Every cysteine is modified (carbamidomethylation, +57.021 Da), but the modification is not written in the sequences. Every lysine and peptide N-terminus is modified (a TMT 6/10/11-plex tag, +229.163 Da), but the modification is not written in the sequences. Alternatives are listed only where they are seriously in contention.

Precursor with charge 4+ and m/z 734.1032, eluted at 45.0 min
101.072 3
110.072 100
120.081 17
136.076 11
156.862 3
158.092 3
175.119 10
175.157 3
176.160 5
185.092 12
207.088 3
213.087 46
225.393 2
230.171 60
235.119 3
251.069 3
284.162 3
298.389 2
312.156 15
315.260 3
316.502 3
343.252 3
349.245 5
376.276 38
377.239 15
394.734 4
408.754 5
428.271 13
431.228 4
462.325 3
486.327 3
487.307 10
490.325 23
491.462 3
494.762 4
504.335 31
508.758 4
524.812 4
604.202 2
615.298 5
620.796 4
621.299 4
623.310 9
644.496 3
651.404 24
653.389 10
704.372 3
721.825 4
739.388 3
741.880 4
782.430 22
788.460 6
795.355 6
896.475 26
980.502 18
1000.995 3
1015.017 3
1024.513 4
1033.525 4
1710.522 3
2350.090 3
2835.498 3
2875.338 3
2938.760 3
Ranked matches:
1. FIYENHPDVFSDSSM[+31.9898]DHFQK (good, 85%)
Theoretical neutral mass: 2932.3744 Da
Matched intensity: 79%
Cleavages seen: 14 of 19
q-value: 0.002
From protein: Myozenin-1 (Myoz1, Q9JK37)
Location: 70-89
Neutral mass: 2932.384 Da
Interpreted peaks:
mz,ion
110.072,Imm-H
230.171,whole tag
213.087,internal-PD
376.276,y1
504.335,y2
896.475,b5
651.404,y3
490.325,b2
782.430,b4
120.081,Imm-F
377.239,b1
312.156,internal-PDV
185.092,internal-PD-CO
136.076,Imm-Y
653.389,b3
487.307,y2-NH3
623.310,b8++
795.355,y11++
788.460,y4
349.245,a1
394.734,y4++
1033.525,b6
721.825,y10++
621.299,y8++ 13C
620.796,y8++
508.758,b6-NH3++
486.327,y2-H2O
462.325,a2
235.119,internal-HP
101.072,Imm-Q
251.069,internal-SM[+31.9898]

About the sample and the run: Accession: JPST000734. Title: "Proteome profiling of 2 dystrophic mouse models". Organism of origin: Mus musculus. Recorded for this sample: strain: C57BL/6 background; material: tibialis anterior muscle; health: mixed: healthy and Duchenne muscular dystrophy models; time: 80 weeks of age; multiplexed genotypes: wild type, mdx, mdx52 (3 mice each); fraction: IEF fraction 51. Proteins were proteolysed with trypsin. Spectra from Q Exactive, fragmentation method HCD.